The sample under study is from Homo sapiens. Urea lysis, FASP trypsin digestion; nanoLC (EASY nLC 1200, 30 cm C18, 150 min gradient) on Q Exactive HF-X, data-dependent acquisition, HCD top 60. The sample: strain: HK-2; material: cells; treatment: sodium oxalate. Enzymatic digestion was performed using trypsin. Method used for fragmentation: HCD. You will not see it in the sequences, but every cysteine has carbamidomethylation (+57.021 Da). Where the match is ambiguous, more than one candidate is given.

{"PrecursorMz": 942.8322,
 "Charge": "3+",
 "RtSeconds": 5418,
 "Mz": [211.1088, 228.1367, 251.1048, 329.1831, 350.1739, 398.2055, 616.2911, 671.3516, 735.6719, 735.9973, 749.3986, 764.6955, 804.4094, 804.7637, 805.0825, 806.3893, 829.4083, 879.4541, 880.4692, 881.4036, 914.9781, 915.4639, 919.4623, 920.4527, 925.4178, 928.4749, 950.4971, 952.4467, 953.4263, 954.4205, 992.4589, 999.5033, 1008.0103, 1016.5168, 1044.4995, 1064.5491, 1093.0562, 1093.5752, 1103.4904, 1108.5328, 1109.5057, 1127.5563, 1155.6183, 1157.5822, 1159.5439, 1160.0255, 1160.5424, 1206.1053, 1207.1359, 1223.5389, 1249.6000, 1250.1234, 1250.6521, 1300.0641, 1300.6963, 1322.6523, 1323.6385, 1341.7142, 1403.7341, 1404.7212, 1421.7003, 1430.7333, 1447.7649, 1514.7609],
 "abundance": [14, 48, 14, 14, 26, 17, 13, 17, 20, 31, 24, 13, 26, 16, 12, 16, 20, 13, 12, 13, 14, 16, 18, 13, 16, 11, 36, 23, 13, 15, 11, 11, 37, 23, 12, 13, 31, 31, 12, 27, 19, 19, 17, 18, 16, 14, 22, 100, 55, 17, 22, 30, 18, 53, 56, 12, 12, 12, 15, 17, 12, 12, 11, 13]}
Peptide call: VQTSPEGLDAAFIGVPLDTGTSNRPGAR
Posterior probability: 99%
Close rivals: n/a
Elemental formula: C121H196N36O42 | Precursor mass error: +15.6 ppm | Share of listed intensity explained: 35% | Bond coverage: 14 of 27 | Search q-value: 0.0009 | Protein: Guanidino acid hydrolase, mitochondrial (AGMAT, Q9BSE5) | Taxon: Homo sapiens | Cleavage: one end was not made by the enzyme
Explained peaks:
211.1088  b2-NH3
228.1367  b2
329.1831  b3
398.2055  b4-H2O
671.3516  y13++
749.3986  y15++
879.4541  y17++
914.9781  y18++
915.4639  y9
950.4971  y19++
999.5033  y10-NH3
1008.0103  y20++
1016.5168  y10
1064.5491  y21++
1093.0562  y22++
1157.5822  y23++
1206.1053  y24++
1249.6000  y25++
1323.6385  y13-H2O